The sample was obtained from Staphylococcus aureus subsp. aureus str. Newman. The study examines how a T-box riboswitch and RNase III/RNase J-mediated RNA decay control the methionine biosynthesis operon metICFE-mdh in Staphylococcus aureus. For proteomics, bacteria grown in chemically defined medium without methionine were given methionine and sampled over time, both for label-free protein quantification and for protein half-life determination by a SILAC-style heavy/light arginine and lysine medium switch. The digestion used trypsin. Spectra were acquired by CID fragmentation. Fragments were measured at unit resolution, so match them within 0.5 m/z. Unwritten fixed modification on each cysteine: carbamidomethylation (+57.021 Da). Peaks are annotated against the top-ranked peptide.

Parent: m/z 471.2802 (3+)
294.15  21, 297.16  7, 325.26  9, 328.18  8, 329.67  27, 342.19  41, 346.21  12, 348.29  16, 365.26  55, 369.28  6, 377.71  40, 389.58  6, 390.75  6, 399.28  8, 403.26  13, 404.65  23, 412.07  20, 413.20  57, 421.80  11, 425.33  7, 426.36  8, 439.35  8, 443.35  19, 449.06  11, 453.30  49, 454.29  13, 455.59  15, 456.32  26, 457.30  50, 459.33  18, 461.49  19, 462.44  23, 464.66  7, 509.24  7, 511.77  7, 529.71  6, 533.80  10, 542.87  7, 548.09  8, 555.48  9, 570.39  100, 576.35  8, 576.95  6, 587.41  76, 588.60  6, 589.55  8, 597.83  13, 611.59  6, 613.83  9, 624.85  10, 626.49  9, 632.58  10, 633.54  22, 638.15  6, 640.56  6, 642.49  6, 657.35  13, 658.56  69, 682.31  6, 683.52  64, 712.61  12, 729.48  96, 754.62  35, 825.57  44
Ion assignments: 346.21 is y3+ +QAK; 587.41 is y5+ +IQ; 658.56 is y6+ +A; 329.67 is y6++; 729.48 is y7+ +A; 365.26 is y7++; 421.80 is y8++ +L; 642.49 is y12++; 457.30 is b4+; 570.39 is b5+ +L; 683.52 is b6+ +L; 342.19 is b6++; 754.62 is b7+ +A; 377.71 is b7++; 825.57 is b8+ +A; 413.20 is b8++; 533.80 is b10++ +IQ; 597.83 is b11++ +Q; 456.32 is y4-H2O+; 325.26 is b3-H2O+; 439.35 is b4-H2O+; 633.54 is b12++ or y12-H2O++; 588.60 is y5+ isotope
Matches:
* KVDNLLAAIQQAK [very high, 99%]
PTMs: none | Formula: C62H110N18O19 | Monoisotopic mass: 1410.8195 Da | Mass error: -0.5 ppm | Explained intensity: 65% | Bond coverage: 8 of 12 | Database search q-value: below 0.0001 | Source protein: DNA ligase (ligA, A6QID2) | Measured neutral mass: 1410.819 Da | Order not shown by the fragments: V2-N4, I9-Q10, A12-K13